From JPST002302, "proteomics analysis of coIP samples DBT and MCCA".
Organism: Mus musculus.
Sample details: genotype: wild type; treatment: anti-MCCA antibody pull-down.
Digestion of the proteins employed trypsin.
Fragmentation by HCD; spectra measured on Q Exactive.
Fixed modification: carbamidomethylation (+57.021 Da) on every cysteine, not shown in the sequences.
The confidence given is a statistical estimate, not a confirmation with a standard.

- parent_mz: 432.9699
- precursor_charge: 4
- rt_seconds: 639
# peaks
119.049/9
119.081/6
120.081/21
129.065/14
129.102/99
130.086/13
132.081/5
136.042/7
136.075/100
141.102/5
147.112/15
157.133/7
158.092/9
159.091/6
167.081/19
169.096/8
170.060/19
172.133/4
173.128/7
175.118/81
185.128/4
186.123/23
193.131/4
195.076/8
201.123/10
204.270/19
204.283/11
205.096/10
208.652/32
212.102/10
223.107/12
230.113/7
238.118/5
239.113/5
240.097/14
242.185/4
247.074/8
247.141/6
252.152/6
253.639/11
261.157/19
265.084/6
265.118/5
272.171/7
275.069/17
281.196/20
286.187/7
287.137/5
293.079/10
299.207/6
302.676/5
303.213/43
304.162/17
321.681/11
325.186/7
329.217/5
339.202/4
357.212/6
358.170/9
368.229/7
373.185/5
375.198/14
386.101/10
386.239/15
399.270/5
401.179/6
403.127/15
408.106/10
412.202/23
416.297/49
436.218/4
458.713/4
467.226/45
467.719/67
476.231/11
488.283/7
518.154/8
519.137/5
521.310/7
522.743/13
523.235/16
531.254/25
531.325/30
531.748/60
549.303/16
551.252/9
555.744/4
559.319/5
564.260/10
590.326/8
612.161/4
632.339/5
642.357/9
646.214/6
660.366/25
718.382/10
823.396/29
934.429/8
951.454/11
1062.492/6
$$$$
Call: GKLSYTQQM(diox)EDLKR
Certainty: 90%
Calculated monoisotopic mass: 1727.8512 Da; Error: -0.4 ppm; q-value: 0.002; Species: Mus musculus; Observed mass: 1727.850 Da; Residues whose order the peaks leave open: G1-K2, T6-Q7
Matched peaks: 175.118 y1, 303.213 y2, 416.297 y3, 208.652 y3++, 531.325 y4, 660.366 y5, 823.396 y6, 412.202 y6++, 951.454 y7, 476.231 y7++, 186.123 b2, 299.207 b3, 386.239 b4, 549.303 b5, 158.092 y1-NH3, 286.187 y2-NH3, 399.270 y3-NH3, 642.357 y5-H2O, 321.681 y5-H2O++, 934.429 y7-NH3, 467.226 y7-H2O++, 467.719 y7-NH3++, 1062.492 y8-NH3, 531.254 y8-H2O++, 531.748 y8-NH3++, 169.096 b2-NH3, 281.196 b3-H2O, 141.102 b3-H2O++, 368.229 b4-H2O, 632.339 b6-H2O, 521.310 a5, 173.128 internal LS-CO, 201.123 internal LS, 212.102 internal TQ-H2O, 230.113 internal TQ, 242.185 internal KL, 265.084 internal M(diox)E-CO, 265.118 internal YT, 275.069 internal M(diox)E-H2O, 293.079 internal M(diox)E, 329.217 internal KLS, 357.212 internal DLK, 358.170 internal TQQ, 408.106 internal M(diox)ED, 136.075 Imm-Y